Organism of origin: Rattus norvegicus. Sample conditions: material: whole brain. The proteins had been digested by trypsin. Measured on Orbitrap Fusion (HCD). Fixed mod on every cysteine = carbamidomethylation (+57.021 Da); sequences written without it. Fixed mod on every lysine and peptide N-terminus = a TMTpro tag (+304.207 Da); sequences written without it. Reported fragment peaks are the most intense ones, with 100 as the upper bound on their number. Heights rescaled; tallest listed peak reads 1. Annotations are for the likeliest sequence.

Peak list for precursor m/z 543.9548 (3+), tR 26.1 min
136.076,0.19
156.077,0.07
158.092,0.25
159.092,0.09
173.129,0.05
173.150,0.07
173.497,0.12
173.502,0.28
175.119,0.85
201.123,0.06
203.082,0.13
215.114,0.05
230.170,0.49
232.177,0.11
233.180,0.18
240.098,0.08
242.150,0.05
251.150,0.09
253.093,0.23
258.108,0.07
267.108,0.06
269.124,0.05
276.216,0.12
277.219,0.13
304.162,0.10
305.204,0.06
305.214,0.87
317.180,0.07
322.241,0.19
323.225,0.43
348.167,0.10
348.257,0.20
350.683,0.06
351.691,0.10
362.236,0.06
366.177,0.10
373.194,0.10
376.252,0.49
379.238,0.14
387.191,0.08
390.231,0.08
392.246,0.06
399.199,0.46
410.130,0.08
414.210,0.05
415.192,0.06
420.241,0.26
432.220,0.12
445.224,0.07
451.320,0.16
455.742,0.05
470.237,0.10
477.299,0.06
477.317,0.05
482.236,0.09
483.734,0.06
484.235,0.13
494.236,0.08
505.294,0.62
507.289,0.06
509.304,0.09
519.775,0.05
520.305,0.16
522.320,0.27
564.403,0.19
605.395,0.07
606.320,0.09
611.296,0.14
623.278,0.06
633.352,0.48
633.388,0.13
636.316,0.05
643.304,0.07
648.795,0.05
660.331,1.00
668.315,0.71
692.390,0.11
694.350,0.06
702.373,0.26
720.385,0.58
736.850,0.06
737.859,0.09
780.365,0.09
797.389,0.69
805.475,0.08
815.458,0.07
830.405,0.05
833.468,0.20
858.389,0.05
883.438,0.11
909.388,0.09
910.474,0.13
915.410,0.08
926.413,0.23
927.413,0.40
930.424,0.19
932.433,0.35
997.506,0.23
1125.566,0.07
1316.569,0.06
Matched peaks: y1 +R 175.12 | y2 +E 304.16 | y3 +Q 432.22 | y5 +DL 660.33 | y6 +H 797.39 | y6++ 399.20 | y7 +L 910.47 | y7++ 455.74 | y8 +S 997.51 | y9 +Q 1125.57 | b1 +A 376.25 | b2 +E 505.29 | b3 +Q 633.35 | b4 +S 720.39 | b5 +L 833.47 | y1-NH3 158.09 | y3-H2O 414.21 | y3-NH3 415.19 | y5-NH3 643.30 | y6-NH3 780.37 | b4-H2O 702.37 | b5-H2O 815.46 | a1 348.26 | a2 477.30 | a4 692.39 | a5 805.48 | int(SL-CO) 173.13 | int(SL) 201.12 | int(EQ-H2O) 240.10 | int(LQ) 242.15 | int(LH) 251.15 | int(HD) 253.09 | int(EQ) 258.11 | int(LHD) 366.18 | int(HDLQ) 494.24 | intact tag 305.21
Leading candidate: AEQSLHDLQER 99%
Mods: only the fixed ones | Monoisotopic mass: 1628.8443 Da | Precursor mass error: -1.1 ppm | Bond coverage: 9 of 10 | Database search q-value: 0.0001